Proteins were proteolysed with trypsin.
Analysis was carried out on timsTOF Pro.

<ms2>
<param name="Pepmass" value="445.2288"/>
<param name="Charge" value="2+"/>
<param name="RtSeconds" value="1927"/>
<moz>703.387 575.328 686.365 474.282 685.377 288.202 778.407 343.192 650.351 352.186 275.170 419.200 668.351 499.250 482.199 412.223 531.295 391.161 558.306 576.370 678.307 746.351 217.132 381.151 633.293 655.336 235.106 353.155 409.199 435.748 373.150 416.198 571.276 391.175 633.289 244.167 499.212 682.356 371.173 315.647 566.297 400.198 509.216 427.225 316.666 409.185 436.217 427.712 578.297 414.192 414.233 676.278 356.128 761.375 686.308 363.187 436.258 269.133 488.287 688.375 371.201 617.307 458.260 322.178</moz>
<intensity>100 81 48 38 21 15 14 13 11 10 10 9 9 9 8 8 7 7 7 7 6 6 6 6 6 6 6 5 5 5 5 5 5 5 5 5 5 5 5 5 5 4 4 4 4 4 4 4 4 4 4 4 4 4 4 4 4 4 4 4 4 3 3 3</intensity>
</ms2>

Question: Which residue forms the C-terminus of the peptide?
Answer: R, arginine.

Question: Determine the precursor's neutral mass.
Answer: Applying (m/z − 1.00728) × 2 yields 888.443 Da.

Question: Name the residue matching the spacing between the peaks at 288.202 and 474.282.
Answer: Gap: 186.080 | Match: tryptophan (W) | Residue mass: 186.079

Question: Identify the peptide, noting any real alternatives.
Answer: GEQTWLR, probability 95%

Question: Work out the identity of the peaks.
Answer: 288.202 y2, 343.192 y5-H2O^2, 436.217 precursor-H2O^2, 474.282 y3, 558.306 y4-NH3, 575.328 y4, 685.377 y5-H2O, 686.365 y5-NH3, 703.387 y5

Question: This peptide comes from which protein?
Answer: DUF5033 domain-containing protein (E1I98_23340, A0A076IW22), residues 93 to 99 (not unique: other genes encoding it, 2).